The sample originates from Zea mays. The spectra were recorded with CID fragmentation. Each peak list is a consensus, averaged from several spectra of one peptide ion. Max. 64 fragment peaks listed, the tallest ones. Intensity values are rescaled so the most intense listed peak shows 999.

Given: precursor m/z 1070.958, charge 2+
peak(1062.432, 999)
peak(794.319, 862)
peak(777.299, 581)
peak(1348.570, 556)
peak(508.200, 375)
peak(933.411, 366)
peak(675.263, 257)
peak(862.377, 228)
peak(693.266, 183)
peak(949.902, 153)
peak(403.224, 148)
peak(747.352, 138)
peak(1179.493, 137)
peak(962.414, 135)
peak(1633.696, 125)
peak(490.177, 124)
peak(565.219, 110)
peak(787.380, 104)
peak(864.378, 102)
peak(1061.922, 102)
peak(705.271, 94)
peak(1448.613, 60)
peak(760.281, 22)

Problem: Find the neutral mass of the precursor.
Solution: From (m/z − 1.00728) × 2 we get 2139.901 Da.

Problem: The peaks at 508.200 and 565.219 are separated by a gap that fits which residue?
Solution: A residue mass of 57.021, that of glycine (G), matches the observed gap of 57.019.

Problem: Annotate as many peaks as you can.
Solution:
m/z 403.224: y3
m/z 490.177: b4-H2O
m/z 508.200: b4
m/z 565.219: b5
m/z 675.263: b6-H2O
m/z 693.266: b6
m/z 747.352: y6
m/z 777.299: b7-NH3
m/z 794.319: b7
m/z 862.377: y7
m/z 933.411: y8
m/z 962.414: b9
m/z 1061.922: precursor-H2O++
m/z 1062.432: precursor-NH3++
m/z 1179.493: y10
m/z 1448.613: y13
m/z 1633.696: y15

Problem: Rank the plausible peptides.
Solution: ENTYGQTPADMADQDTEVR 0.99

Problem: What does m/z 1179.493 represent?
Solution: m/z 1179.493 is identified as y10, representing the last 10 residues (DMADQDTEVR), charge 1+.

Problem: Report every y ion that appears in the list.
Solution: y3, y6, y7, y8, y10, y13 and y15.

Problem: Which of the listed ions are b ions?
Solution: b4, b5, b6, b7 and b9.

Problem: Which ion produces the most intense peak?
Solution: The ion observed at m/z 1062.432 is precursor-NH3++. It represents the whole peptide after loss of ammonia.